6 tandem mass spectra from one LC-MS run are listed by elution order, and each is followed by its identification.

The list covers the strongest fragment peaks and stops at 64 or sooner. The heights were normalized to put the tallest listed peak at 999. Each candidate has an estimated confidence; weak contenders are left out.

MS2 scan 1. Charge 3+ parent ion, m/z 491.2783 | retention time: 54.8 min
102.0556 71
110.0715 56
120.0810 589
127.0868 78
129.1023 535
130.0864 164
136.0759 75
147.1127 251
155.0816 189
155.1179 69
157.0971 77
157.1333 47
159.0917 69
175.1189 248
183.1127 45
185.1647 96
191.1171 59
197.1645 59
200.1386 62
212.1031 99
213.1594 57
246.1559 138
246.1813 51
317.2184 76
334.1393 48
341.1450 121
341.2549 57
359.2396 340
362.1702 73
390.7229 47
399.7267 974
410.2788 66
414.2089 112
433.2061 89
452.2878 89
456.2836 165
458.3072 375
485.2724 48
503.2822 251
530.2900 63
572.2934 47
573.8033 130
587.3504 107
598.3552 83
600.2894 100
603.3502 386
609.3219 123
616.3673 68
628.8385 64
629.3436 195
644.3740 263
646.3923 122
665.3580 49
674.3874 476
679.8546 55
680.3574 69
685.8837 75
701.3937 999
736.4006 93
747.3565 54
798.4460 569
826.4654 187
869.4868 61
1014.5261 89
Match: KLVDFAPGGEVIAR
Confidence: very high, 99%
Lower-ranked matches: none in contention
Error: -4.3 ppm
Source protein: Glyoxalase/bleomycin resistance protein/dioxygenase (Pden_4708, A1BB75)
Observed mass: 1470.813 Da
Order taken from the database: K1-V3
Fragment assignments: y_1 = 175.1189 | y_2 = 246.1559 | y_3 = 359.2396 | y_4 = 458.3072 | y_5 = 587.3504 | y_6 = 644.3740 | y_7 = 701.3937 | y_8 = 798.4460 | y_8^2 = 399.7267 | y_9 = 869.4868 | b_3 = 341.2549 | b_4 = 456.2836 | b_5 = 603.3502 | b_6 = 674.3874 | b_10 = 1014.5261 | y_8-H2O^2 = 390.7229 | a_6 = 646.3923 | parent-H2O^3 = 485.2724 | internal PG-CO = 127.0868 | internal PG = 155.0816 | internal LV-CO = 185.1647 | internal PGG = 212.1031 | internal LV = 213.1594 | internal DFA = 334.1393 | internal PGGE = 341.1450 | internal VDF = 362.1702 | internal VDFA = 433.2061 | imm. E = 102.0556 | imm. F = 120.0810

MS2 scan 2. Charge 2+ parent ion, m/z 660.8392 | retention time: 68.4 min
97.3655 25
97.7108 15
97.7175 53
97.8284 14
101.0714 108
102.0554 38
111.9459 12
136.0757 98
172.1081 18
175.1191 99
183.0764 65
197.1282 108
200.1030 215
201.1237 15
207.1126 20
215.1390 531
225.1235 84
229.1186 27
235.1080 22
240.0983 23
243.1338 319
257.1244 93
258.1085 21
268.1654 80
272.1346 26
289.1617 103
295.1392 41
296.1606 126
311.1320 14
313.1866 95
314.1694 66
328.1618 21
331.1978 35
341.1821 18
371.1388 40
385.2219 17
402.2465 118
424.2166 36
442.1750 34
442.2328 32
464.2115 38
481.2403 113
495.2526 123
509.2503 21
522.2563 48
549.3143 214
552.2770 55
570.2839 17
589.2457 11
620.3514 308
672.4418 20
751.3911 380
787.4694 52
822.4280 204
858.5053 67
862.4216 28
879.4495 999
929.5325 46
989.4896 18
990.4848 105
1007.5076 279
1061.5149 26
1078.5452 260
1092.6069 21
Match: ELAQGAMAFLNR
Confidence: very high, 99%
Lower-ranked matches: none in contention
Error: -1.3 ppm
Source protein: Aromatic-amino-acid aminotransferase (tyrB, P95468)
Observed mass: 1319.664 Da
Order taken from the database: E1-L2
Fragment assignments: y_1 = 175.1191 | y_2 = 289.1617 | y_3 = 402.2465 | y_4 = 549.3143 | y_5 = 620.3514 | y_6 = 751.3911 | y_7 = 822.4280 | y_8 = 879.4495 | y_9 = 1007.5076 | y_10 = 1078.5452 | b_2 = 243.1338 | b_3 = 314.1694 | b_4 = 442.2328 | b_6 = 570.2839 | y_2-NH3 = 272.1346 | y_3-NH3 = 385.2219 | y_8-NH3 = 862.4216 | y_9-NH3 = 990.4848 | y_10-NH3 = 1061.5149 | b_2-H2O = 225.1235 | b_3-H2O = 296.1606 | b_4-H2O = 424.2166 | b_5-H2O = 481.2403 | b_6-H2O = 552.2770 | a_1 = 102.0554 | a_2 = 215.1390 | internal AQ-CO = 172.1081 | internal AQ = 200.1030 | internal AQG = 257.1244 | internal LAQ = 313.1866 | internal AQGA = 328.1618 | imm. Q = 101.0714

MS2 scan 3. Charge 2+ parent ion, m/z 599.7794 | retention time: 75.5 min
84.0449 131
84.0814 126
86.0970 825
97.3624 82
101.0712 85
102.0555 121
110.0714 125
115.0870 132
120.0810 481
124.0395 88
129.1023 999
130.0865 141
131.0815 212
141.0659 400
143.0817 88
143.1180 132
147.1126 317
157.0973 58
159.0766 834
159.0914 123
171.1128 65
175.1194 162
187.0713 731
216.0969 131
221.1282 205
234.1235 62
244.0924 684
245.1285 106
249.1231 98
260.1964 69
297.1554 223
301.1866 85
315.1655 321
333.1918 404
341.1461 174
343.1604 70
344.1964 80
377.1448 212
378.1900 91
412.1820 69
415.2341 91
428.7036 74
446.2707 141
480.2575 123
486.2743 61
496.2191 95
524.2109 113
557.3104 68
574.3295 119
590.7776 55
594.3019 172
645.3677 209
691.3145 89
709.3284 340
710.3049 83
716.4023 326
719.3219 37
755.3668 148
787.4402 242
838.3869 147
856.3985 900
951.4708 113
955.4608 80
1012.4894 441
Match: GEGVFDNFWK
Confidence: very high, 99%
Lower-ranked matches: none in contention
Error: -1.0 ppm
Source protein: AMP-dependent synthetase and ligase (Pden_2005, A1B3K3)
Observed mass: 1197.544 Da
Order taken from the database: G1-E2
Fragment assignments: y_1 = 147.1126 | y_2 = 333.1918 | y_3 = 480.2575 | y_4 = 594.3019 | y_5 = 709.3284 | y_6 = 856.3985 | y_6^2 = 428.7036 | y_7 = 955.4608 | y_8 = 1012.4894 | b_2 = 187.0713 | b_3 = 244.0924 | b_4 = 343.1604 | y_1-H2O = 129.1023 | y_1-NH3 = 130.0865 | y_5-H2O = 691.3145 | y_6-H2O = 838.3869 | a_2 = 159.0766 | a_3 = 216.0969 | a_4 = 315.1655 | parent-H2O^2 = 590.7776 | internal GV = 157.0973 | internal FDN = 377.1448 | internal FDNF = 524.2109 | imm. E-H2O = 84.0449 | imm. K-NH3 = 84.0814 | imm. E = 102.0555 | imm. F = 120.0810 | imm. W = 159.0914
Probably mixed in: AAPFVAPQDLAAAQSLAR [z=3] - b_2 = 143.0817 | y_1 = 175.1194 | y_4 = 446.2707 | b_5 = 486.2743 | b_6 = 557.3104 | y_5 = 574.3295 | y_6 = 645.3677 | y_7 = 716.4023 | y_8 = 787.4402

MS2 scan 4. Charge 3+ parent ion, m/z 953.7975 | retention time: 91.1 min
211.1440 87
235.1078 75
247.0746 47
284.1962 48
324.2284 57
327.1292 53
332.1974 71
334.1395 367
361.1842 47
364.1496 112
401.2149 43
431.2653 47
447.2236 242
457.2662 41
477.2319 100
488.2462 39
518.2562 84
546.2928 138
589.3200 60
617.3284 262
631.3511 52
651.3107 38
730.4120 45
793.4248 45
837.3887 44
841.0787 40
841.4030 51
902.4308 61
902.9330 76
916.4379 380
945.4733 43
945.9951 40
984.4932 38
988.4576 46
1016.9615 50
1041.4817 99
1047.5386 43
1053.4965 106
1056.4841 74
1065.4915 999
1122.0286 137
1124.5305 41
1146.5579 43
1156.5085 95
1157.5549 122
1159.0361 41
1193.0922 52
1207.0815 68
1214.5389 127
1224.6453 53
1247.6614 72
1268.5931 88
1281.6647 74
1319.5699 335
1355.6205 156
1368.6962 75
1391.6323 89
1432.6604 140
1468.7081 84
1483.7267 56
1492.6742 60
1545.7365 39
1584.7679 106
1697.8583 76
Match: DAFLVALPGGDTSFLSGSAHPESIEADR
Confidence: very high, 99%
Lower-ranked matches: none in contention
Error: -0.6 ppm
Source protein: Transcriptional regulator, LysR family (Pden_0724, A1AZZ2)
Observed mass: 2858.371 Da
Order taken from the database: D1-F3, G10-D11, T12-F14, G17-S18, P21-E25, A26-R28
Fragment assignments: y_3 = 361.1842 | y_8 = 916.4379 | y_9 = 1053.4965 | y_10 = 1124.5305 | y_12 = 1268.5931 | y_13 = 1355.6205 | y_14 = 1468.7081 | y_17^2 = 902.4308 | y_19^2 = 988.4576 | y_20^2 = 1016.9615 | y_21^2 = 1065.4915 | y_22^2 = 1122.0286 | y_23^2 = 1157.5549 | y_24^2 = 1207.0815 | b_3 = 334.1395 | b_4 = 447.2236 | b_5 = 546.2928 | b_6 = 617.3284 | b_7 = 730.4120 | y_21-H2O^2 = 1056.4841 | internal LP = 211.1440 | internal SF = 235.1078 | internal LVA = 284.1962 | internal PGGD = 327.1292 | internal AFL = 332.1974 | internal AFLV = 431.2653 | y_17^2+i = 902.9330

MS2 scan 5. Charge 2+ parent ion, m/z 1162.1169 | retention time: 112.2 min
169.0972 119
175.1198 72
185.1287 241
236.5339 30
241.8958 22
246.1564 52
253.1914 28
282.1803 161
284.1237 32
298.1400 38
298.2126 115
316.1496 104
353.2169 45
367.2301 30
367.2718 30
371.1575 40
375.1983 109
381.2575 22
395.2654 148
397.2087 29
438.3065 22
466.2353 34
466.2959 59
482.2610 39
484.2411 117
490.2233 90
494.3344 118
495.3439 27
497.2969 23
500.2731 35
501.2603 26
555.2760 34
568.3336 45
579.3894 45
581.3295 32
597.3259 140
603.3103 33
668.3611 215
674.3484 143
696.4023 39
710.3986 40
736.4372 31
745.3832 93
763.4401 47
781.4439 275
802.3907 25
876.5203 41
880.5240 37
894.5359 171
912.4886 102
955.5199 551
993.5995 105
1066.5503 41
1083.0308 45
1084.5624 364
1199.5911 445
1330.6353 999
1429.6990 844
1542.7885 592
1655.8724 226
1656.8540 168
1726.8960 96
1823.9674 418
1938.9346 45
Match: ALLSDPALLVMDEPLAALDEAR
Confidence: very high, 99%
Lower-ranked matches: none in contention
Error: +2.2 ppm
Source protein: Molybdate ABC transporter, ATPase subunit (Pden_2667, A1B5G0)
Observed mass: 2322.219 Da
Order taken from the database: A1-L2, S4-D5, P14-L15
Fragment assignments: y_1 = 175.1198 | y_2 = 246.1564 | y_3 = 375.1983 | y_4 = 490.2233 | y_5 = 603.3103 | y_6 = 674.3484 | y_7 = 745.3832 | y_9 = 955.5199 | y_10 = 1084.5624 | y_11 = 1199.5911 | y_12 = 1330.6353 | y_13 = 1429.6990 | y_14 = 1542.7885 | y_15 = 1655.8724 | y_16 = 1726.8960 | y_17 = 1823.9674 | y_17^2 = 912.4886 | b_2 = 185.1287 | b_3 = 298.2126 | b_5 = 500.2731 | b_6 = 597.3259 | b_7 = 668.3611 | b_8 = 781.4439 | b_9 = 894.5359 | b_10 = 993.5995 | y_10-H2O = 1066.5503 | b_4-H2O = 367.2301 | b_5-H2O = 482.2610 | b_8-H2O = 763.4401 | b_9-H2O = 876.5203 | internal PA = 169.0972 | internal PAL = 282.1803 | internal DPA = 284.1237 | internal LSD-H2O = 298.1400 | internal LSD = 316.1496 | internal PLAA = 353.2169 | internal SDPA = 371.1575 | internal PALL = 395.2654 | internal DPAL = 397.2087 | internal PALLV = 494.3344 | internal PLAALD = 581.3295

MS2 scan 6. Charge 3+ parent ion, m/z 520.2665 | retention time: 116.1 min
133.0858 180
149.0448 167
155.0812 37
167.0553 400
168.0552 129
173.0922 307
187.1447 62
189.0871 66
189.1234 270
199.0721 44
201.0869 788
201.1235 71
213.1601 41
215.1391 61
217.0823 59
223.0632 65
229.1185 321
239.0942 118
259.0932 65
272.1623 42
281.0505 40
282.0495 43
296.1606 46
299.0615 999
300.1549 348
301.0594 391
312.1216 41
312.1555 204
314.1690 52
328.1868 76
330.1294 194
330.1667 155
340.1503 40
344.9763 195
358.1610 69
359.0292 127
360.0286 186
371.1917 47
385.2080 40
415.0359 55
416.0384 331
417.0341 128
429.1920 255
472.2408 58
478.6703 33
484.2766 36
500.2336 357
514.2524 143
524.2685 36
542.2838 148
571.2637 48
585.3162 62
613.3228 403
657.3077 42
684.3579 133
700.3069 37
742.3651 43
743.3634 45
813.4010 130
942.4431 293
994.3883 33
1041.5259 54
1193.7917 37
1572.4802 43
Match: AEVEALAEEVLDTLG
Confidence: very high, 99%
Lower-ranked matches: none in contention
Error: +0.2 ppm
Source protein: Cobyrinic acid a,c-diamide synthase (Pden_1306, A1B1L7)
Observed mass: 1557.778 Da
Order taken from the database: A1-E2, L11-T13, L14-G15
Fragment assignments: y_2 = 189.1234 | b_2 = 201.0869 | b_3 = 300.1549 | b_4 = 429.1920 | b_5 = 500.2336 | b_6 = 613.3228 | b_7 = 684.3579 | b_8 = 813.4010 | b_9 = 942.4431 | b_10 = 1041.5259 | a_2 = 173.0922 | a_3 = 272.1623 | a_5 = 472.2408 | internal EAL-H2O = 296.1606 | internal AEE-H2O = 312.1216 | internal LDT-H2O = 312.1555 | internal EAL = 314.1690 | internal VLD = 328.1868 | internal AEE = 330.1294 | internal LDT = 330.1667 | internal EVE-H2O = 340.1503 | internal EVE = 358.1610 | internal EALA = 385.2080

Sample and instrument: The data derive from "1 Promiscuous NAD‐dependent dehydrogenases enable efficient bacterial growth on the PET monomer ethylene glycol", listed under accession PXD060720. Sample source (organism): Paracoccus denitrificans SD1. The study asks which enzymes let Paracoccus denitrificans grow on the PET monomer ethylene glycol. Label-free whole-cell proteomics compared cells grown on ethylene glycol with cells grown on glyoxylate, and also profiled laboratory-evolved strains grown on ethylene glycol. Recorded for this sample: material: cells. Protease: trypsin. Which instrument and fragmentation? Orbitrap Exploris 480 and HCD.